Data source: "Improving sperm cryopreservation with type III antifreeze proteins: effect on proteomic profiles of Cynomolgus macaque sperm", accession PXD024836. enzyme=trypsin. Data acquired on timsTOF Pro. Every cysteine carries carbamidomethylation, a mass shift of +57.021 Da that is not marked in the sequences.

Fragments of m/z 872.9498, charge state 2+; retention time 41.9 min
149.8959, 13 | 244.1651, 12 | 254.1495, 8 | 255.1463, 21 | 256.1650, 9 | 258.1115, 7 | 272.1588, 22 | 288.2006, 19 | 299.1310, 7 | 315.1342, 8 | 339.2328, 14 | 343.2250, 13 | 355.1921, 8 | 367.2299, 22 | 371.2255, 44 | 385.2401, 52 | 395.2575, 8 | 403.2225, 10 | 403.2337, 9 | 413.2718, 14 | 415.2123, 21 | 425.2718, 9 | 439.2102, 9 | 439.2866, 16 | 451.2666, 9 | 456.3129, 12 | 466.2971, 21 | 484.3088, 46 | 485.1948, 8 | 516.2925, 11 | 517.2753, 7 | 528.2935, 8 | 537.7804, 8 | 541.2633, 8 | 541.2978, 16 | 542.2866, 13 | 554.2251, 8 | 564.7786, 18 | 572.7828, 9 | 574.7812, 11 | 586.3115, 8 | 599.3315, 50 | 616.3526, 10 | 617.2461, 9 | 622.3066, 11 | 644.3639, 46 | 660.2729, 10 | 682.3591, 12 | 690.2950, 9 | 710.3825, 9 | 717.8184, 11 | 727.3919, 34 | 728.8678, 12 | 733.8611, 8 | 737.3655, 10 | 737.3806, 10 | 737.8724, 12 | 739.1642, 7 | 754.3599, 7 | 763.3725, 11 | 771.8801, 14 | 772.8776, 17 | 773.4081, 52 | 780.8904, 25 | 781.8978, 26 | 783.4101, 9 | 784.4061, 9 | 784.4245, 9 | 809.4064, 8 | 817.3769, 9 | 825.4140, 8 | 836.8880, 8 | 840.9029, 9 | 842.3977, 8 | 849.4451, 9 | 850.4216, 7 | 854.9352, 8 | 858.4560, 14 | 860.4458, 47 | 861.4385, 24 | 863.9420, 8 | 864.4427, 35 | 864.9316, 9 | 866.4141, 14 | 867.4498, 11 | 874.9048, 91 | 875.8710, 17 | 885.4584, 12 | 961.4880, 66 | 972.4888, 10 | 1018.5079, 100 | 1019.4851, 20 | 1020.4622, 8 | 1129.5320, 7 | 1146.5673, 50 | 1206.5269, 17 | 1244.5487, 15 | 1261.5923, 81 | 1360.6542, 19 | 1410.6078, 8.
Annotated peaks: y2 +LR (288.2006), y3 +D (403.2225), y5 +QI (644.3639), y6 +E (773.4081), y7 +S (860.4458), y8 +T (961.4880), y9 +G (1018.5079), y10 +Q (1146.5673), y11 +D (1261.5923), y12 +V (1360.6542), y13++ +L (737.3806), y14++ +S (780.8904), b3 +LAS (272.1588), b4 +L (385.2401), b5 +V (484.3088), b6 +D (599.3315), b7 +Q (727.3919), b8 +G (784.4245), b9 +T (885.4584), b10 +S (972.4888), y10-NH3 (1129.5320), y10-H2O++ (564.7786), y11-NH3 (1244.5487), y13-NH3++ (728.8678), y14-H2O++ (771.8801), b3-H2O (254.1495), b4-H2O (367.2299), b5-H2O (466.2971), b9-H2O (867.4498), a3 (244.1651), a5 (456.3129), precursor-H2O++ (863.9420), precursor-NH3++ (864.4427), internal-ASLV (371.2255), internal-SLVD (415.2123)
Plausible peptides:
* LASLVDQGTSEQIDLR: 99%
Mods: none; Chemical formula: C73H125N21O28; Theoretical neutral mass: 1743.9003 Da; Explained intensity: 57%; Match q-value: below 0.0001; Residues the ladder does not order: L1-A2, Q12-I13, L15-R16